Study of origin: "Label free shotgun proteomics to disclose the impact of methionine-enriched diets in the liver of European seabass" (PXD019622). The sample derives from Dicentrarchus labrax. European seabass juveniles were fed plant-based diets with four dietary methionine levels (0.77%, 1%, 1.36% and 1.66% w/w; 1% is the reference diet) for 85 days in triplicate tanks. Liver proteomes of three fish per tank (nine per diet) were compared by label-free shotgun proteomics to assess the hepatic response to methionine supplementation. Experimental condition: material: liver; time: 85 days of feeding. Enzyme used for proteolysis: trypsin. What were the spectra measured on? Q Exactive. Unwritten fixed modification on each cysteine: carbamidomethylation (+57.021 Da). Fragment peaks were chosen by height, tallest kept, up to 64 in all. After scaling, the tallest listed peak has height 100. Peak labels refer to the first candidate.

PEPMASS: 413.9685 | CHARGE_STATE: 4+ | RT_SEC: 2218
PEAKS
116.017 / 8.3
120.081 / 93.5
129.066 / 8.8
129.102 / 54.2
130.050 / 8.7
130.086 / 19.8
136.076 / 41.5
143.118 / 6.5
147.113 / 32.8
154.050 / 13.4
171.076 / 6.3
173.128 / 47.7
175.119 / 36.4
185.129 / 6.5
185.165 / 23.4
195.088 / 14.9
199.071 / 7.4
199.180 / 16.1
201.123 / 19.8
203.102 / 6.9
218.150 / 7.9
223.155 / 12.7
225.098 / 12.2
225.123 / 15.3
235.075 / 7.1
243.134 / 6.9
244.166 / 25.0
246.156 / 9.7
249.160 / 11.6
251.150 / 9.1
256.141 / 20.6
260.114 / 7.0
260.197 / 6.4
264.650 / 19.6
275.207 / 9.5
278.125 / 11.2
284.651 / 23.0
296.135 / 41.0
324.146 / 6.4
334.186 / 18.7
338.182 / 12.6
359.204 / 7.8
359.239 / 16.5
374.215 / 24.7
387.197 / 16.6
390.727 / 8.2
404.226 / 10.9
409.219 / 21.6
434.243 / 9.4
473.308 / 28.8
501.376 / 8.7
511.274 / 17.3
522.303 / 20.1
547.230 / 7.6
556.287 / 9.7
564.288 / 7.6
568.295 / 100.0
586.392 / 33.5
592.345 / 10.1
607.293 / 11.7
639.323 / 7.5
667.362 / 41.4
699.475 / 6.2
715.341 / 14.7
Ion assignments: 568.295 -> y5; 120.081 -> F immonium; 173.128 -> int. SL-CO; 667.362 -> y6; 296.135 -> b3; 175.119 -> y1; 374.215 -> y3; 284.651 -> y5++; 409.219 -> b4; 256.141 -> y4++; 201.123 -> int. SL; 334.186 -> y6++; 511.274 -> y4; 195.088 -> int. GH; 223.155 -> int. HI-CO; 338.182 -> int. SHI; 225.098 -> int. SH; 278.125 -> b3-H2O; 556.287 -> b5; 246.156 -> y2; 434.243 -> y8++; 251.150 -> int. HI; 390.727 -> y7++; 639.323 -> b6-H2O
Sequences that fit: {"ASHIFTESLVGHQAR": "confident"}
Monoisotopic mass: 1651.8431 Da; Precursor mass error: +1.1 ppm; Matched intensity: 52%; Cleavages seen: 11 of 14; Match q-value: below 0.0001; Source protein: Unconventional myosin-Ib (myo1b, A0A8C4HEV1); Protein positions: 600-614; Residues the ladder does not order: A1-H3, T6-E7